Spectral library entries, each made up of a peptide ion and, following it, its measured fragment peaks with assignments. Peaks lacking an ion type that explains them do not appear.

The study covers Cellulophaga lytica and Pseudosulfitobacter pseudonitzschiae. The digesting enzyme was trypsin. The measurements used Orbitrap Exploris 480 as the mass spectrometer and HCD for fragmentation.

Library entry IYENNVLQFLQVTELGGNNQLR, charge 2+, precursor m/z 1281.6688
136.076 11 immonium Y
175.119 21 y1
229.092 5 int NN
249.161 15 a2
277.156 12 b2
288.204 5 y2
328.162 9 int NNV
358.138 7 int ENN
389.218 7 int LQF
406.204 7 b3
441.246 7 int NNVL
457.206 8 int ENNV
520.243 8 b4
530.302 8 y4
617.257 18 b5-NH3
634.287 18 b5
644.349 7 y5
701.372 24 y6
705.359 11 a6
716.322 34 b6-NH3
733.352 45 b6
758.391 76 y7
829.416 13 b7-NH3
846.440 10 b7
871.476 44 y8
957.475 14 b8-NH3
974.497 10 b8
1000.523 39 y9
1101.568 100 y10
1104.537 9 b9-NH3
1121.568 24 b9
1200.635 57 y11
1234.667 12 b10
1311.675 9 y12-NH3
1328.691 67 y12
1441.780 49 y13
1461.796 7 b12
1588.857 41 y14
1716.905 36 y15
1830.001 24 y16
ID confidence: 99%

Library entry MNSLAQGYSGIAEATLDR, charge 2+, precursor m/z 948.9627
101.071 13 immonium Q
104.053 9 immonium M
136.076 16 immonium Y
175.119 16 y1
200.104 7 int AQ
201.123 6 int SL
202.081 6 int NS
215.139 6 int TL
246.091 22 b2
315.113 24 b3-H2O
315.166 9 int NSL
333.123 33 b3
386.204 12 y3-NH3
418.215 5 a4
428.194 15 b4-H2O
446.205 7 b4
489.251 4 a5
499.235 6 b5-H2O
500.220 5 b5-NH3
504.275 11 y4
517.240 8 b5
575.315 18 y5
628.273 7 b6-NH3
704.353 13 y6
775.401 34 y7
888.479 12 y8
939.965 12 parent-H2O^2
945.504 34 y9
1032.533 62 y10
1104.517 25 b11-H2O
1195.588 27 y11
1234.592 8 y12-H2O
1252.621 100 y12
1363.660 10 y13-NH3
1380.682 51 y13
1434.697 6 y14-NH3
1451.708 47 y14
1564.790 5 y15
1651.845 6 y16
ID confidence: 99%

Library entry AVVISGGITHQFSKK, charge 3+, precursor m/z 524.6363
110.071 6 immonium H
120.081 5 immonium F
129.102 42 y1-H2O
130.086 8 y1-NH3
143.118 65 a2
147.113 16 y1
171.113 49 b2
185.165 58 int VI-CO
201.124 6 int IS
213.160 19 int VI
215.139 11 int IT
216.136 3 int SK
270.182 16 b3
315.166 5 int ISGG
362.240 5 y3
409.219 6 int GITH
492.283 6 y4-NH3
509.307 5 y4
551.805 22 y10^2
586.319 6 y11-H2O^2
595.320 100 y11^2
620.334 5 y5-NH3
637.367 8 y5
642.854 6 y12-H2O^2
651.863 48 y12^2
701.397 42 y13^2
774.426 14 y6
875.475 23 y7
1102.604 8 y10
1189.631 28 y11
ID confidence: 99%

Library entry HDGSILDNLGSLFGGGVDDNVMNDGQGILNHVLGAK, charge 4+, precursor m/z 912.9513
120.081 64 immonium F
129.103 15 y1-H2O
185.167 8 int VL-CO
213.162 6 int VL
227.175 7 int IL
230.077 7 int DN
261.161 7 int LF
275.172 12 y3
388.255 15 y4
426.695 15 b8^2
444.170 7 int VDDN
483.238 36 b9^2
510.230 14 b5
511.747 16 b10^2
546.262 14 b11-H2O^2
546.751 9 b11-NH3^2
555.265 14 b11^2
602.810 8 b12-H2O^2
623.311 17 b6
624.392 9 y6
738.334 7 b7
738.440 11 y7
742.376 8 b15^2
783.906 15 y15^2
784.407 21 y15^2 M+1
851.513 16 y8
852.379 53 b8
890.472 13 y17^2
895.443 9 y27^3
947.970 14 y18^2
965.469 25 b9
1005.477 35 y19^2
1021.615 22 y10
1022.497 13 b10
1083.531 18 y21^2
1091.501 56 b11-H2O
1109.515 41 b11
1112.052 19 y22^2
1132.050 21 y23-NH3^2
1140.565 59 y23^2
1141.056 100 y23^2 M+1
1204.604 18 b12-H2O
1205.597 22 b12-NH3
1206.679 14 y12
1214.100 32 y24^2
1214.594 57 y24^2 M+1
1222.612 25 b12
1342.674 12 y27^2
1435.768 14 y14
ID confidence: 99%

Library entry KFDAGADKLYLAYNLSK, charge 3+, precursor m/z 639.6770
101.108 6 a1
120.081 7 immonium F
129.102 100 y1-H2O
130.087 8 y1-NH3
136.076 25 immonium Y
147.113 12 y1
216.134 4 y2-H2O
234.145 21 y2
235.107 3 int AY
244.095 4 int DAG
244.131 5 int DK
249.160 15 int LY-CO
259.144 4 b2-NH3
276.170 7 b2
277.153 10 int LY
278.114 4 int YN
315.129 4 int DAGA
347.228 8 y3
348.192 5 y6^2
349.151 8 int AYN
373.189 4 b3-H2O
374.173 3 b3-NH3
391.200 11 b3
417.215 2 b8^2
445.206 2 b4-NH3
461.273 14 y4
462.235 10 b4
464.750 15 b9-H2O^2
465.245 11 b9-NH3^2
473.753 14 b9^2
519.258 3 b5
555.285 10 b10^2
590.293 12 b6
598.333 7 y10-NH3^2
606.853 4 y10^2
611.829 4 b11^2
624.337 23 y5
634.005 13 parent-NH3^3
647.349 6 b12^2
688.295 4 b7-NH3
695.372 58 y6
705.319 32 b7
728.396 6 y13^2
728.892 7 y13^2 M+1
763.915 13 y14^2
785.904 3 b14^2
786.403 3 b14^2 M+1
808.457 51 y7
812.424 3 y15-H2O^2
816.397 3 b8-NH3
821.428 19 y15^2
833.419 25 b8
894.963 23 y16^2
928.490 5 b9-H2O
929.485 5 b9-NH3
946.504 7 b9
953.510 2 y8-H2O
971.520 56 y8
1084.601 15 y9
1327.715 3 y11
ID confidence: 99%

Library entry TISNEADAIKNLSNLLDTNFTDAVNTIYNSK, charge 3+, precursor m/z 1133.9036
129.102 14 y1-H2O
147.113 6 y1
187.144 68 a2
200.140 6 int NL-CO
202.082 11 int SN
215.139 27 b2
216.099 10 int TN
228.135 6 int NL
234.146 18 y2
302.170 8 b3
315.167 9 int ISN
348.189 35 y3
363.165 5 int TNF
402.163 6 int SNEA
478.193 9 int DTNF
494.224 5 y4-NH3
511.252 100 y4
527.245 7 b5-H2O
545.258 17 b5
598.286 8 b6-H2O
616.298 6 b6
624.335 25 y5
670.837 5 b13-NH3^2
725.384 24 y6
727.370 19 b14-H2O^2
731.322 13 b7
736.374 16 b14^2
783.913 8 b15-H2O^2
784.351 16 b8-H2O
785.339 10 b8-NH3
792.917 29 b15^2
802.360 11 b8
822.404 9 y7-NH3
839.427 80 y7
849.466 6 b16^2
897.426 13 b9-H2O
898.464 15 b17-NH3^2
906.974 5 b17^2
915.446 15 b9
938.495 36 y8
948.497 5 b18-H2O^2
948.979 5 b18-NH3^2
957.500 7 b18^2
992.503 5 y9-NH3
1009.533 33 y9
1079.536 7 b20-NH3^2
1088.059 18 b20^2
1107.542 5 y10-NH3
1124.559 49 y10
1157.581 12 b11
1207.597 5 y11-H2O
1208.594 7 y11-H2O M+1
1225.609 82 y11
1234.631 5 y22-NH3^2
1243.127 6 y22^2
1270.665 19 b12
1354.666 5 y12-H2O
1355.640 5 y12-NH3
1357.701 10 b13
1372.676 37 y12
1469.698 5 y13-NH3
1471.736 11 b14
1486.715 16 y13
1587.769 14 y14
1593.287 5 y29^2
1685.770 7 y15-NH3
1697.923 7 b16
1702.800 18 y15
1815.883 6 y16
ID confidence: 99%